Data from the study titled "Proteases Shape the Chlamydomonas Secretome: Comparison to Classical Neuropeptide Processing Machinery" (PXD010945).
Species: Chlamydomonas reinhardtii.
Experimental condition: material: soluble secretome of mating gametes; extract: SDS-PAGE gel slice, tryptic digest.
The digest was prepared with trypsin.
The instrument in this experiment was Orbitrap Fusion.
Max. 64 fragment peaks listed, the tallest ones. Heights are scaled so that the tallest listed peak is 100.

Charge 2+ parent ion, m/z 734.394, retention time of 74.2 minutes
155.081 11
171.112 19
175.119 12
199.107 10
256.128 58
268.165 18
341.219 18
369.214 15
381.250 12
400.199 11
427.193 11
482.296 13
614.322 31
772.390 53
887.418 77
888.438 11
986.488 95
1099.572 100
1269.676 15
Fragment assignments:
  175.119 y1
  614.322 y6
  772.390 y8
  887.418 y9
  986.488 y10
  1099.572 y11
  1269.676 y13
  199.107 b2
  256.128 b3
  369.214 b4
  482.296 b5
  171.112 a2
  341.219 a4
  155.081 int PG
  268.165 int PGI
  381.250 int PGIL
Sequence: TPGILVDSAPEAAAR, probability 99%
Matched intensity: 94%
Bond coverage: 8 of 14
Species: Chlamydomonas reinhardtii